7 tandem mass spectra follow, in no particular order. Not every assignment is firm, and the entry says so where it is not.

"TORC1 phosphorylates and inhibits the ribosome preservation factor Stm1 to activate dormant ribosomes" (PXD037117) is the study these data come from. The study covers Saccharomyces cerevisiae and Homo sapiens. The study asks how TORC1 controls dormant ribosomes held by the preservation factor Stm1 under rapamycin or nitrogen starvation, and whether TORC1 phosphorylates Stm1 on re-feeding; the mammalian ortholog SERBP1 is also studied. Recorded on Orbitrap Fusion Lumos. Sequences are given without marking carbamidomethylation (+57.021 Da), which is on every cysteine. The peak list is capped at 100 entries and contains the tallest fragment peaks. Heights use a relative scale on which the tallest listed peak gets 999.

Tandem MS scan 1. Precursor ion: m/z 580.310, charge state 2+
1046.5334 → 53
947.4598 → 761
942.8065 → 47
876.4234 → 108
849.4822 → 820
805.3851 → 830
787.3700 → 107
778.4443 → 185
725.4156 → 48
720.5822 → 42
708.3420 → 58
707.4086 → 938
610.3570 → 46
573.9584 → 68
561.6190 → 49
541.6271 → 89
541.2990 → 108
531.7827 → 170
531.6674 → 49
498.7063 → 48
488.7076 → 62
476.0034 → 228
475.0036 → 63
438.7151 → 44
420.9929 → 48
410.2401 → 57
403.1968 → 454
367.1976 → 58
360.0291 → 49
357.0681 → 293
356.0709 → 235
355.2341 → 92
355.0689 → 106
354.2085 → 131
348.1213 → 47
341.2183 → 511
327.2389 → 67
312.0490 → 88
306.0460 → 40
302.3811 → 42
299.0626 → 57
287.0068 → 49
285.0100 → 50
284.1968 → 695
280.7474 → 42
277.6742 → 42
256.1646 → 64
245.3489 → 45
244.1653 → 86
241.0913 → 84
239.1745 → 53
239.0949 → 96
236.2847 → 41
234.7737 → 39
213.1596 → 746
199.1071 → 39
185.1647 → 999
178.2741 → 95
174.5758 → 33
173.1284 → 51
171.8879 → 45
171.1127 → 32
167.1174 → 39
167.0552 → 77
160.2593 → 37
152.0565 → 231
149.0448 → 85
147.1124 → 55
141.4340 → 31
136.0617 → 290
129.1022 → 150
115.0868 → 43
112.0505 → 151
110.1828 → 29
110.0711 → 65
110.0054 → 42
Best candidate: LVAAPTVS(+79.97)PPK
Confidence: very likely
Other contenders: LVAAPT(+79.97)VSPPK (long shot)
The site of the modification is ambiguous.
Calculated mass: 1158.6050 Da
Backbone bonds with an ion: 7 of 10
Order not shown by the fragments: P5-S8
Assignments (first sequence):
185.16	a(2)+
707.41	y(7)-H3PO4+
805.39	y(7)+
849.48	y(9)-H3PO4+
947.46	y(9)+
213.16	b(2)+
284.20	b(3)+
341.22	y(3)+
403.20	y(7)++
778.44	y(8)-H3PO4+
129.10	y(1)-H2O+
354.21	y(7)-H3PO4++
876.42	y(8)+
787.37	y(7)-H2O+
355.23	b(4)+
244.17	y(2)+
327.24	a(4)+
410.24	y(4)-H3PO4+
147.11	y(1)+
1046.53	y(10)+
610.36	y(6)-H3PO4+
438.72	y(8)++
199.11	internal PT
171.11	internal VA

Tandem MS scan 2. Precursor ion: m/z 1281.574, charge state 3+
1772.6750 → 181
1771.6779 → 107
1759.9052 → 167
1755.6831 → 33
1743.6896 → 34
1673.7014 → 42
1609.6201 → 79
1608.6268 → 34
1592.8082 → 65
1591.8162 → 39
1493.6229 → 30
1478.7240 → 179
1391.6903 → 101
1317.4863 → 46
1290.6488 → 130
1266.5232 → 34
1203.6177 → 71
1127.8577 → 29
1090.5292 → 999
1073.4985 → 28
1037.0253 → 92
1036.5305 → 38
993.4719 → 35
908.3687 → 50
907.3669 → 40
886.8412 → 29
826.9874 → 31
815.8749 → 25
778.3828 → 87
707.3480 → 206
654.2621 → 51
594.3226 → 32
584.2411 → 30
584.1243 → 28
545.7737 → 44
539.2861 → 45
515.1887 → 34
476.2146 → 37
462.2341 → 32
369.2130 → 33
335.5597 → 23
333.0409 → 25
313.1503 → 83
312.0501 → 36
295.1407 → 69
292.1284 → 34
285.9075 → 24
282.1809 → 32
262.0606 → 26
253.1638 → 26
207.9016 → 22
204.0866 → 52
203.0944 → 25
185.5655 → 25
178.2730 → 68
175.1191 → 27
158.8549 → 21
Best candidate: no reliable match

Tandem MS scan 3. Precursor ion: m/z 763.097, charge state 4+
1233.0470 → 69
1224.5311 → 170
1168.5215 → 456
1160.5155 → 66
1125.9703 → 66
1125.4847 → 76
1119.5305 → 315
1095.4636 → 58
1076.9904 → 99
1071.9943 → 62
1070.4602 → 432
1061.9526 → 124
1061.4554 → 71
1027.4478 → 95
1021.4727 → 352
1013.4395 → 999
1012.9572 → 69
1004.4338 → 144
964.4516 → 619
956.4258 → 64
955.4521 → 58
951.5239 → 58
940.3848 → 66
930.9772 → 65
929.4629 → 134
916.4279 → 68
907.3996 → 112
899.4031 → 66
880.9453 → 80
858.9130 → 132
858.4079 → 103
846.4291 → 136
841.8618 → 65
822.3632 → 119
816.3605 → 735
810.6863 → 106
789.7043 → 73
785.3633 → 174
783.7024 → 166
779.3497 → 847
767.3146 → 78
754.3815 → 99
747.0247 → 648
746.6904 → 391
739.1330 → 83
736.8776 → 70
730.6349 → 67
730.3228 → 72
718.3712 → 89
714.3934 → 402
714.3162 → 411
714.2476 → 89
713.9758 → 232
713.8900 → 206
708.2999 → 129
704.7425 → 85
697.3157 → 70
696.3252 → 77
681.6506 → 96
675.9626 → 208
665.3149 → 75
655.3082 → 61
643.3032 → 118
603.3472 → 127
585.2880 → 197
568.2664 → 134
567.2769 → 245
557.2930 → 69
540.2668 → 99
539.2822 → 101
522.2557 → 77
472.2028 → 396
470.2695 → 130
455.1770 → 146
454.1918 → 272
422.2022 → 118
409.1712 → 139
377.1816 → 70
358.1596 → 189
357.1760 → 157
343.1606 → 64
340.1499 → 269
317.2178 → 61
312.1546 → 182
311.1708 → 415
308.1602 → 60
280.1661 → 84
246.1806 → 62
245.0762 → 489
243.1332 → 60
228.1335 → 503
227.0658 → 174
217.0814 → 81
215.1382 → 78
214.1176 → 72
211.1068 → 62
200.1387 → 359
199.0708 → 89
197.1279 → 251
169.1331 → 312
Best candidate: EDINIEPVNPDEDEREKT(+79.97)QDNTAAVK
Confidence: near certain
Other contenders: none
Calculated mass: 3048.3561 Da
Backbone bonds with an ion: 15 of 25
Order not shown by the fragments: E1-D2, P7-V8, P10-D11, E12-D13, E14-K17, N21-A23, V25-K26
Assignments:
1013.44	y(17)++
779.35	y(20)+++
964.45	y(17)-H3PO4++
228.13	internal IN
245.08	b(2)+
1168.52	y(20)++
1070.46	y(18)++
311.17	internal PVN
714.32	y(18)+++ M+1
472.20	b(4)+
200.14	internal IN-CO
1021.47	y(18)-H3PO4++
1119.53	y(20)-H3PO4++
169.13	internal PV-CO
454.19	b(4)-H2O+
340.15	b(3)-H2O+
197.13	internal PV
567.28	b(5)-H2O+
713.98	y(18)+++
675.96	y(17)+++
585.29	b(5)+
358.16	b(3)+
227.07	b(2)-H2O+
785.36	y(13)++
1224.53	y(21)-NH3++
357.18	internal NIE
455.18	b(4)-NH3+
1004.43	y(17)-H2O++
846.43	y(8)+
929.46	y(9)-H3PO4+
858.91	y(15)-H3PO4++ M+1
603.35	y(6)+
1061.95	y(18)-NH3++
822.36	y(21)+++
907.40	y(15)++
858.41	y(15)-H3PO4++
1027.45	y(9)+
718.37	y(7)+
217.08	a(2)+
215.14	internal IE-CO
696.33	b(6)-H2O+
214.12	internal VN
1061.46	y(18)-H2O++
1233.05	y(21)++
557.29	a(5)+
343.16	internal DIN
246.18	y(2)+
317.22	y(3)+
243.13	internal IE

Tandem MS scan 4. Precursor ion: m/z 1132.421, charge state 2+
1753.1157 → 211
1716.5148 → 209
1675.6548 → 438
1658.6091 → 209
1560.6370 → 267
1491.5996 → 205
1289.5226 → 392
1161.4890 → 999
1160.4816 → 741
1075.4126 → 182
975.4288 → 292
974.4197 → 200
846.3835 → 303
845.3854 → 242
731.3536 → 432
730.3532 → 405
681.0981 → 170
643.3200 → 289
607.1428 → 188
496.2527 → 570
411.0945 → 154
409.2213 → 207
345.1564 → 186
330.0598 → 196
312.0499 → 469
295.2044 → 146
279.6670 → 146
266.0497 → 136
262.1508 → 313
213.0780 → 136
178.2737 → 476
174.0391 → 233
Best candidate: FTNEDS(+79.97)SNEGEEDSFSFSR
Confidence: toss-up
Other contenders: FTNEDSS(+79.97)NEGEEDSFSFSR (long shot); FT(+79.97)NEDSSNEGEEDSFSFSR (long shot)
The site of the modification is ambiguous.
Assignments (first sequence):
1161.49	y(10)+ M+1
1160.48	y(10)+
496.25	y(4)+
730.35	y(6)+
1289.52	y(11)+
262.15	y(2)+
643.32	y(5)+
845.39	y(7)+
409.22	y(3)+
974.42	y(8)+
345.16	b(3)-H2O+

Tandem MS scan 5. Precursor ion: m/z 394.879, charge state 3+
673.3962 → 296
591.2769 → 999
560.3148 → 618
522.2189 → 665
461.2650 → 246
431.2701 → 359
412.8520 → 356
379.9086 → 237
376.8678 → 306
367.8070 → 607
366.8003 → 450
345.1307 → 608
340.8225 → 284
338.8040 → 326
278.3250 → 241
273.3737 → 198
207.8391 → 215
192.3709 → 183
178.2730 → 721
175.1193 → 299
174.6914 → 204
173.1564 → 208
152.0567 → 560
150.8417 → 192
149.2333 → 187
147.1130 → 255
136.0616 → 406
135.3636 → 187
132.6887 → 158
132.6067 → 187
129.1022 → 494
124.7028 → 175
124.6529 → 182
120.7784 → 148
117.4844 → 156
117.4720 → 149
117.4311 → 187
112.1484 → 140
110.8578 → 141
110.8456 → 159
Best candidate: no peptide assigned

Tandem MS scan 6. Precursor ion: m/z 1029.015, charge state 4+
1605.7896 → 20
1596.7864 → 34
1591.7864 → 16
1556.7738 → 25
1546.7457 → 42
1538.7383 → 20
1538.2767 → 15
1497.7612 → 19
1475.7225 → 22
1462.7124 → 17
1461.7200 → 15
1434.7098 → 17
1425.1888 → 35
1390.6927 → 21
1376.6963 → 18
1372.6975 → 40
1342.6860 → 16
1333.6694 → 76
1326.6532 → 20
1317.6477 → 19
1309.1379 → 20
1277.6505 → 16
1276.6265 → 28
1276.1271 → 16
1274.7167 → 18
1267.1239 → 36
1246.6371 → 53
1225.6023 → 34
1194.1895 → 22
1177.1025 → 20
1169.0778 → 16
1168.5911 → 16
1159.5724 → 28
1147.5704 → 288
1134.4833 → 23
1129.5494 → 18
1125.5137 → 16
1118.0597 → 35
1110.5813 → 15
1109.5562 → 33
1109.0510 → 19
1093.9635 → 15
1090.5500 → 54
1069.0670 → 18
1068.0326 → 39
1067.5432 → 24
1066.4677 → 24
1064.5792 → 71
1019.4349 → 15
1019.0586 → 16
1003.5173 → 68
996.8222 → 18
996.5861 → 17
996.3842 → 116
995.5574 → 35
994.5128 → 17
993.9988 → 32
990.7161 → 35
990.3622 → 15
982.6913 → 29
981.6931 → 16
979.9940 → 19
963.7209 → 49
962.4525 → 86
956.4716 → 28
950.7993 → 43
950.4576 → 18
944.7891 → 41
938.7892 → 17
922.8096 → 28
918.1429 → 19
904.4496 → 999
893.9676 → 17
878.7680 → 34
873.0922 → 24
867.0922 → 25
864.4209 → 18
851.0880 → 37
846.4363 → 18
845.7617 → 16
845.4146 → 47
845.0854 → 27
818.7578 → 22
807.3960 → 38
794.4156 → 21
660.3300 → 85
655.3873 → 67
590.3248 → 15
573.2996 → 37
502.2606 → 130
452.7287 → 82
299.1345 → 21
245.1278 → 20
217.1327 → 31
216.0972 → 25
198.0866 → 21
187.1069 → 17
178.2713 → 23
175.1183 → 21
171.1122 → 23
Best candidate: AVITNRPGSVS(+79.97)PIKSPTSNFTTNTTQSVGSVPFSAPTER
Confidence: very likely
Other contenders: AVITNRPGSVSPIKS(+79.97)PTSNFTTNTTQSVGSVPFSAPTER (long shot)
The site of the modification is ambiguous.
Calculated mass: 4112.0216 Da
Backbone bonds with an ion: 23 of 38
Order not shown by the fragments: A1-V2, I3-R6, P7-V10, S11-I13, K14-S15, P16-N19, P36-E38
Assignments (first sequence):
904.45	y(8)+
1147.57	y(11)+
502.26	y(4)+
660.33	y(6)+
452.73	y(8)++
1333.67	y(13)+
1064.58	b(11)-H3PO4+
1003.52	y(9)+
655.39	b(6)+
1090.55	y(10)+
1246.64	y(12)+
1546.75	b(30)-H2O++
1372.70	b(13)+
1068.03	b(20)++ M+1
807.40	y(7)+
573.30	y(5)+
851.09	b(24)+++
1267.12	b(24)-H2O++
1425.19	b(27)-H2O++
1118.06	b(21)++
995.56	b(10)+
1225.60	b(23)++
1596.79	b(31)-NH3++
1109.56	b(21)-NH3++
994.00	b(19)++
217.13	internal PF-CO
956.47	b(27)+++
1276.63	b(24)++ M+1
1159.57	b(22)-H2O++
216.10	internal TN
1067.54	b(20)++
171.11	b(2)+
175.12	y(1)+
1390.69	b(26)++
198.09	internal TN-H2O
794.42	b(15)++
245.13	internal PF
1326.65	b(25)++
1109.05	b(21)-H2O++
1317.65	b(25)-H2O++
1069.07	b(21)-H3PO4++
1274.72	b(13)-H3PO4+
994.51	b(19)++ M+1
1462.71	y(14)+ M+1
187.11	internal SV
1168.59	b(22)++
1169.08	b(22)++ M+1
1276.13	b(24)++
1461.72	y(14)+

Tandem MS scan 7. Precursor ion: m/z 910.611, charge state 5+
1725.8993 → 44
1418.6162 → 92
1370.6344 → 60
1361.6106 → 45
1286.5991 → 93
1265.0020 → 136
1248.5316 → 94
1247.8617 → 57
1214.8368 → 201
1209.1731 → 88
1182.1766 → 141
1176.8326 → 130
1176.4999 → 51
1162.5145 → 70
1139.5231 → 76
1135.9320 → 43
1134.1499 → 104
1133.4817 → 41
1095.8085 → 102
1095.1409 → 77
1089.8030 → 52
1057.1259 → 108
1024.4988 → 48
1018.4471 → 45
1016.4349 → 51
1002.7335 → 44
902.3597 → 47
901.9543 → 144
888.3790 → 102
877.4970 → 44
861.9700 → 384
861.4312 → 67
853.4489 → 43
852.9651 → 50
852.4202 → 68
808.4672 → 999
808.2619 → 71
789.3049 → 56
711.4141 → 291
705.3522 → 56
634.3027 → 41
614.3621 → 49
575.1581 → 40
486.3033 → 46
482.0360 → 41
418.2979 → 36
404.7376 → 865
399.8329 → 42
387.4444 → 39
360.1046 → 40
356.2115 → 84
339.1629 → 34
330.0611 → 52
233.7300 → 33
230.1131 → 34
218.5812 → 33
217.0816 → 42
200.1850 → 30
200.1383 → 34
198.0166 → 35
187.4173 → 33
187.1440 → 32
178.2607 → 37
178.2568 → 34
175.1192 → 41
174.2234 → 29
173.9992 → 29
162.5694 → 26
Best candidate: no peptide assigned